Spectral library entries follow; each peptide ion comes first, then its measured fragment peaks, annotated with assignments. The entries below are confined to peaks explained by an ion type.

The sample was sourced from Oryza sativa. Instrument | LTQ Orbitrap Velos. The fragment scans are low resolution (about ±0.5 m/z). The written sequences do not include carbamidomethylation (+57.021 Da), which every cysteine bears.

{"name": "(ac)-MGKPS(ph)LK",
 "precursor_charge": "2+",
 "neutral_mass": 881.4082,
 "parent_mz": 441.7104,
 "masses": [104.1, 129.1, 147.1, 213.2, 260.1, 277.7, 524.2, 623.3],
 "heights": [100, 30, 20, 13, 42, 13, 38, 37],
 "annotation": ["imm M", "y1-H2O", "y1", "b2-H2O", "y2", "y5-H3PO4^2", "y4", "b5"]}
Assignment confidence: 0.85
Competing matches: MGK(ac)PS(ph)LK (confidence 0.10)